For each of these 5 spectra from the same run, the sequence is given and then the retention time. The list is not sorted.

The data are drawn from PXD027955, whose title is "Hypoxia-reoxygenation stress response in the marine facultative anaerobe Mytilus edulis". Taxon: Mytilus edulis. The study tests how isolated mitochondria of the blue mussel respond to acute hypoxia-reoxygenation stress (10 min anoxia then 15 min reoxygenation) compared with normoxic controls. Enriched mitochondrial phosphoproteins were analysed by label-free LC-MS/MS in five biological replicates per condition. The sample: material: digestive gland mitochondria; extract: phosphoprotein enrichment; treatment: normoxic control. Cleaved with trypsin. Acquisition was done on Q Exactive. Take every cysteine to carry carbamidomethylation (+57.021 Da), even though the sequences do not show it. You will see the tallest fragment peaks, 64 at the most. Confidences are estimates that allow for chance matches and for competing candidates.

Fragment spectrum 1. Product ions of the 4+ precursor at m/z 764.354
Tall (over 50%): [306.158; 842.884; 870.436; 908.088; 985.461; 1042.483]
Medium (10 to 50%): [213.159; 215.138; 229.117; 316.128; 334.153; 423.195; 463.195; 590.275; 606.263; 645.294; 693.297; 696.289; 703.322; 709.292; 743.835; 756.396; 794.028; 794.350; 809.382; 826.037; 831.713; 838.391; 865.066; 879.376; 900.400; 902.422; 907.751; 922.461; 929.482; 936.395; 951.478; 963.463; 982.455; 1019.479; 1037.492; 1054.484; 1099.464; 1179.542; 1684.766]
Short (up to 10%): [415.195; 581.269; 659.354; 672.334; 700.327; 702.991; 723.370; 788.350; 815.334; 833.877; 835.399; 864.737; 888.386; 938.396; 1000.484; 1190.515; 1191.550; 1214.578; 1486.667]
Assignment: FWEVISGEHGIDPTGSYHGDNPNQLER (near certain)
Peak annotations: [(1042.483, "y(9)"), (842.884, "y(15)(2+)"), (306.158, "a(2)"), (870.436, "y(7)"), (985.461, "y(8)"), (908.088, "y(25)(3+) iso1"), (334.153, "b(2)"), (756.396, "y(6)"), (590.275, "y(10)(2+)"), (1179.542, "y(10)"), (794.350, "y(14)(2+)"), (463.195, "b(3)"), (794.028, "y(22)(3+)"), (831.713, "y(23)(3+)"), (1684.766, "y(15)"), (907.751, "y(25)(3+)"), (229.117, "int(EV)"), (316.128, "int(WE)"), (423.195, "int(HGID)"), (743.835, "y(13)(2+)"), (900.400, "y(16)(2+)"), (213.159, "int(VI)"), (703.322, "y(19)(3+) iso1"), (864.737, "y(24)(3+)"), (659.354, "y(5)"), (1190.515, "y(22)(2+)"), (581.269, "y(10)-18(2+)"), (1486.667, "y(13)"), (833.877, "y(15)-18(2+)"), (702.991, "y(19)(3+)"), (415.195, "int(WEV)")]
RT: 100.8 min

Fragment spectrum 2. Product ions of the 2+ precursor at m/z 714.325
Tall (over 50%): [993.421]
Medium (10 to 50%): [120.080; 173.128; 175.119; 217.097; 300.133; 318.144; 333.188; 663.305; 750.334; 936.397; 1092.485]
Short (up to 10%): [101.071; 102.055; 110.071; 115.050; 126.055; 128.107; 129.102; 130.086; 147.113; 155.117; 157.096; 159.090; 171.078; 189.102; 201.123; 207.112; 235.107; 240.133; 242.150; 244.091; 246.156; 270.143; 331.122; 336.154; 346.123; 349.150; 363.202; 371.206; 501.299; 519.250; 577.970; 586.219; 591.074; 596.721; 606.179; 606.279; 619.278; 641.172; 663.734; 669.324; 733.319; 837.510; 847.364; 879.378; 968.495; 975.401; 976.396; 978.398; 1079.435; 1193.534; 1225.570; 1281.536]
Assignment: FSTVGGESGSADSAR (near certain)
Peak annotations: [(993.421, "y(11)"), (120.080, "imm. F"), (318.144, "b(3)-18"), (750.334, "y(8)"), (936.397, "y(10)"), (173.128, "int(TV-28)"), (333.188, "y(3)"), (663.305, "y(7)"), (1092.485, "y(12)"), (175.119, "y(1)"), (217.097, "b(2)-18"), (879.378, "y(9)"), (129.102, "int(VG-28)"), (235.107, "b(2)"), (1193.534, "y(13)"), (201.123, "int(TV)"), (336.154, "b(3)"), (207.112, "a(2)"), (976.396, "y(11)-17"), (519.250, "y(5)"), (975.401, "y(11)-18"), (606.279, "y(6)"), (102.055, "imm. E"), (244.091, "int(GGE)"), (331.122, "int(GGES)"), (246.156, "y(2)"), (115.050, "int(GG)"), (157.096, "int(VG)")]
RT: 36.1 min

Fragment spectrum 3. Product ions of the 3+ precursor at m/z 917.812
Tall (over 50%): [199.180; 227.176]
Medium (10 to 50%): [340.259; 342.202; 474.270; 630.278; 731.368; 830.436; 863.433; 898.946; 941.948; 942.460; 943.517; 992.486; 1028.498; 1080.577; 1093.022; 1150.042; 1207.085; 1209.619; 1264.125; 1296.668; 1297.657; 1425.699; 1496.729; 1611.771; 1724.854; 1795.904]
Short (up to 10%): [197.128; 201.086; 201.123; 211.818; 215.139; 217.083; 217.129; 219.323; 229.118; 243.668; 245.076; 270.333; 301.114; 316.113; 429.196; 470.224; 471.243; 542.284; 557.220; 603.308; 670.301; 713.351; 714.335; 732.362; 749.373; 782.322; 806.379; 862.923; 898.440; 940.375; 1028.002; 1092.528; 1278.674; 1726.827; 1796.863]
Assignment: LLLLDEATSALDAESEHLVQEAIDR (very likely)
Peak annotations: [(227.176, "b(2)"), (199.180, "a(2)"), (1080.577, "y(9)"), (830.436, "y(7)"), (943.517, "y(8)"), (1611.771, "y(14)"), (1150.042, "y(21)(2+)"), (731.368, "y(6)"), (340.259, "b(3)"), (1296.668, "y(11)"), (992.486, "y(18)(2+)"), (1496.729, "y(13)"), (1425.699, "y(12)"), (1724.854, "y(15)"), (342.202, "int(LLD)"), (1795.904, "y(16)"), (1209.619, "y(10)"), (1093.022, "y(20)(2+) iso1"), (941.948, "y(17)(2+)"), (474.270, "y(4)"), (229.118, "int(LD)"), (245.076, "int(DE)"), (1028.002, "y(19)(2+)"), (898.440, "y(16)(2+)"), (1092.528, "y(20)(2+)"), (316.113, "int(DEA)"), (603.308, "y(5)"), (713.351, "y(12)(2+)"), (862.923, "y(15)(2+)"), (714.335, "y(6)-17"), (471.243, "int(LLDE)"), (806.379, "y(14)(2+)"), (201.123, "int(LD-28)"), (429.196, "int(LDEA)"), (201.086, "int(EA)"), (217.083, "int(ES)")]
RT: 150.8 min

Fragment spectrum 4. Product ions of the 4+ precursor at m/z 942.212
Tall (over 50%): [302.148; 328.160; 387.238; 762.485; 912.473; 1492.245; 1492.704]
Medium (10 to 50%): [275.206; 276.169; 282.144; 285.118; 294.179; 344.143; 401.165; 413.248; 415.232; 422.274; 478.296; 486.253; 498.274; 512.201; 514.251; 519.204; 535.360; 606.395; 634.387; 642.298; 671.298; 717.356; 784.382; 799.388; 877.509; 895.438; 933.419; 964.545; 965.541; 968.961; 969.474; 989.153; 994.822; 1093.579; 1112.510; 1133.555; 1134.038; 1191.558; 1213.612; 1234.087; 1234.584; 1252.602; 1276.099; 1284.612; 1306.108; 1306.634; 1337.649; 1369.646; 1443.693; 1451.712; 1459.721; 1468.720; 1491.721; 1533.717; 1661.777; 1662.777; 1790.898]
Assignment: AAQGIDDIPFGITSNTDIFKEYEM(ox)ESDGVALFKK (near certain)
Peak annotations: [(302.148, "int(PFG)"), (762.485, "y(7)"), (328.160, "b(4)"), (1369.646, "y(12)"), (1284.612, "y(22)(2+)"), (1491.721, "y(26)(2+)"), (401.165, "int(GIDD)"), (606.395, "y(5)"), (344.143, "int(IDD)"), (784.382, "b(8)"), (1234.584, "y(21)(2+) iso1"), (1252.602, "y(22)-64(2+)"), (994.822, "y(26)(3+)"), (275.206, "y(2)"), (422.274, "y(3)"), (1459.721, "y(26)-64(2+)"), (968.961, "y(16)(2+)"), (671.298, "b(7)"), (415.232, "int(IPFG)"), (1468.720, "y(13)-64"), (895.438, "y(15)(2+)"), (1276.099, "y(22)-17(2+)"), (964.545, "y(9)"), (877.509, "y(8)"), (535.360, "y(4)"), (1234.087, "y(21)(2+)"), (1661.777, "y(14)"), (1133.555, "y(19)(2+)"), (1093.579, "y(10)")]
RT: 142.5 min

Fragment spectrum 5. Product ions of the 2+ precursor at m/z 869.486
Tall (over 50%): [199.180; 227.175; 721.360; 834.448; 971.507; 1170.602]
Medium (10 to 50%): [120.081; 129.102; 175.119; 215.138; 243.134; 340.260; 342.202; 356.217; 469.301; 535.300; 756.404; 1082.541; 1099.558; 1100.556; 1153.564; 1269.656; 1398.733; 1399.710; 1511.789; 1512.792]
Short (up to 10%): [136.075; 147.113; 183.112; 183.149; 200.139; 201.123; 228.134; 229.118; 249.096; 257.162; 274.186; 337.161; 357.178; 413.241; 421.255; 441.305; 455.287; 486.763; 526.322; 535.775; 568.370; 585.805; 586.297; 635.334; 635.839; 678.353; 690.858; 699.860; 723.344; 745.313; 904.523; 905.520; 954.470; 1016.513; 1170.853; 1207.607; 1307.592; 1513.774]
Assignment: LILEVAQHLGENFVR (near certain)
Peak annotations: [(1170.602, "y(10)"), (721.360, "y(6)"), (971.507, "y(8)"), (227.175, "b(2)"), (834.448, "y(7)"), (199.180, "a(2)"), (1100.556, "y(9) iso1"), (243.134, "int(LE)"), (1269.656, "y(11)"), (1099.558, "y(9)"), (1512.792, "y(13) iso1"), (469.301, "b(4)"), (340.260, "b(3)"), (1511.789, "y(13)"), (756.404, "y(13)(2+)"), (175.119, "y(1)"), (342.202, "int(LEV)"), (535.300, "y(4)"), (356.217, "int(ILE)"), (1082.541, "y(9)-17"), (215.138, "int(LE-28)"), (1153.564, "y(10)-17"), (120.081, "imm. F"), (413.241, "int(LEVA)"), (635.839, "y(11)(2+) iso1"), (455.287, "int(ILEV)"), (699.860, "y(12)(2+)"), (441.305, "a(4)"), (635.334, "y(11)(2+)"), (274.186, "y(2)"), (568.370, "b(5)"), (905.520, "b(8) iso1"), (954.470, "y(8)-17"), (337.161, "int(AQH)"), (904.523, "b(8)"), (229.118, "int(EV)"), (585.805, "y(10)(2+)"), (421.255, "y(3)"), (690.858, "y(12)-18(2+)"), (257.162, "y(2)-17"), (201.123, "int(EV-28)")]
RT: 121.4 min